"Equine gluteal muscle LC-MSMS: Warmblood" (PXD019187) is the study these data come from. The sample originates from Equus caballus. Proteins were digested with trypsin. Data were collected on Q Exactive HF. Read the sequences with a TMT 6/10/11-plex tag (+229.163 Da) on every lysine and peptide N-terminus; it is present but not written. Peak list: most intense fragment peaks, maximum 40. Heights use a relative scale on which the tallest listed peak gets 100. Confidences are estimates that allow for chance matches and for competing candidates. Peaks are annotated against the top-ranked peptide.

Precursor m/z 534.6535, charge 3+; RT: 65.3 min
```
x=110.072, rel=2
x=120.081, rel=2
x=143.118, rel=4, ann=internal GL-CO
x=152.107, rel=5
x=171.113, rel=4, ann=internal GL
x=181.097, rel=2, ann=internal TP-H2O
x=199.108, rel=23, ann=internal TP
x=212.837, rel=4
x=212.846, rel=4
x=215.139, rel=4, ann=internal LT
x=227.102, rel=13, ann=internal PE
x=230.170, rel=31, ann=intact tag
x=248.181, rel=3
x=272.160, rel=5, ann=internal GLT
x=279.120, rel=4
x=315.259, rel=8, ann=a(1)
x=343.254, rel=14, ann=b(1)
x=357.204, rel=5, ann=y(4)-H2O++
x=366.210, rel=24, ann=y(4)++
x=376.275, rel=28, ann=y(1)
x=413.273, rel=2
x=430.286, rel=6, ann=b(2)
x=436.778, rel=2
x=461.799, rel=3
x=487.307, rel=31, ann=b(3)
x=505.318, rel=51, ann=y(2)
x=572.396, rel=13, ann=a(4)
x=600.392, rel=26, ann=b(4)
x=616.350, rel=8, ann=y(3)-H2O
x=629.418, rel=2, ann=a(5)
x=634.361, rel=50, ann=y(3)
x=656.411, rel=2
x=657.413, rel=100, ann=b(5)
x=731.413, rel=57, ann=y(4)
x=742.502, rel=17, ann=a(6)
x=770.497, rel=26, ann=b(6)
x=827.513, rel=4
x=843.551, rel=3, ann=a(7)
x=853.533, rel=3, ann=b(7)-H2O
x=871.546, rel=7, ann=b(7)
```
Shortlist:
1) ISGLGLTPEEK | 0.99
Modified residues: only the fixed ones; Molecular formula: C66[13C]8H126N14[15N]2O22; Intensity explained: 94%; Backbone bonds with an ion: 10 of 10; Species: Equus caballus; Observed mass: 1600.939 Da; Order taken from the database: none